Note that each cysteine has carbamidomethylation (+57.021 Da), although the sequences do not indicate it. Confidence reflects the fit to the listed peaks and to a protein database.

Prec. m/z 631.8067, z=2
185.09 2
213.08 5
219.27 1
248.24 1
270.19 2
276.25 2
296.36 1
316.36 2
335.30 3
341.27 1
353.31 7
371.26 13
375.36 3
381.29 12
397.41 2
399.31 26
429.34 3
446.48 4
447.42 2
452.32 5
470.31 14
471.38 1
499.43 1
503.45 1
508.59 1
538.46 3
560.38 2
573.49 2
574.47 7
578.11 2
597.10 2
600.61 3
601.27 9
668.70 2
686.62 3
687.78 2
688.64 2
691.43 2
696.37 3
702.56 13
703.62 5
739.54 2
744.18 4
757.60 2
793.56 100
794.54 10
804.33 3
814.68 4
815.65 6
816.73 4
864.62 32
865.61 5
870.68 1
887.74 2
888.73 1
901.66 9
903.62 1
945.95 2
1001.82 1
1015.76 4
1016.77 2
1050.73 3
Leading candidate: [Delta:H(2)C(2)]-EGWAPASYIDK (probable, 85%)
Theoretical neutral mass: 1261.5979 Da
Precursor mass error: +0.7 ppm
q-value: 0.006
From protein: SH3 and PX domain-containing protein 2A (SH3PXD2A, Q5TCZ1)
Taxon: Homo sapiens
Fragment annotation: y(3) = 375.36 | y(4) = 538.46 | y(6) = 696.37 | y(7) = 793.56 | y(8) = 864.62 | y(9) = 1050.73 | b(2) = 213.08 | b(3) = 399.31 | b(4) = 470.31 | b(3)-H2O = 381.29 | b(4)-H2O = 452.32 | a(3) = 371.26 | b(4) isotope = 471.38 | y(7) isotope = 794.54 | y(8) isotope = 865.61

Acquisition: The sample under study is from Homo sapiens. Experimental condition: strain: MDA-MB-231; material: cells; extract: avidin pulldown of biotinylated proteins. Proteins were subjected to digestion with trypsin. Mass spectrometer: LTQ Orbitrap Velos. The fragment scans are low resolution (about ±0.5 m/z).